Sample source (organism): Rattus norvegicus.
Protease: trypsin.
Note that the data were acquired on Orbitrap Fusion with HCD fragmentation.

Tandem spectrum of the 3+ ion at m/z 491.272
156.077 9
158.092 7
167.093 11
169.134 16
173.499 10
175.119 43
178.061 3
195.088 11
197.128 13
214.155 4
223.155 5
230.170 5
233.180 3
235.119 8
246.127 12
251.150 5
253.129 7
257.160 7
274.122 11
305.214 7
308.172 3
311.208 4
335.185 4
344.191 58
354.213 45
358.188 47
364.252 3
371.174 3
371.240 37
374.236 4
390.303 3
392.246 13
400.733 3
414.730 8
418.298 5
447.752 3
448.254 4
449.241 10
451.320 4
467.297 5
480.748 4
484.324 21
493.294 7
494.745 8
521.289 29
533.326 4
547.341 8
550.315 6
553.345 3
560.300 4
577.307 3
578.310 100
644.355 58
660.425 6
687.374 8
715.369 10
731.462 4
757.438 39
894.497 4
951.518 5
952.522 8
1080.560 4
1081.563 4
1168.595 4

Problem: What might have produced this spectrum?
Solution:
1) [TMTpro]-SEGHLC[Carbamidomethyl]LPVR - 99%

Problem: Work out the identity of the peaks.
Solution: 175.119 = y1, 371.240 = y3, 484.324 = y4, 644.355 = y5, 757.438 = y6, 894.497 = y7, 447.752 = y7^2, 951.518 = y8, 1080.560 = y9, 392.246 = b1, 521.289 = b2, 578.310 = b3, 715.369 = b4, 358.188 = b4^2, 414.730 = b5^2, 494.745 = b6^2, 158.092 = y1-NH3, 257.160 = y2-NH3, 354.213 = y3-NH3, 467.297 = y4-NH3, 560.300 = b3-H2O, 364.252 = a1, 493.294 = a2, 550.315 = a3, 687.374 = a4, 167.093 = int(GH-CO), 169.134 = int(PV-CO), 195.088 = int(GH), 197.128 = int(PV), 223.155 = int(HL-CO), 246.127 = int(LC[Carbamidomethyl]-CO), 251.150 = int(HL), 274.122 = int(LC[Carbamidomethyl]), 308.172 = int(GHL), 371.174 = int(C[Carbamidomethyl]LP), 305.214 = cleaved tag, 1081.563 = y9 isotope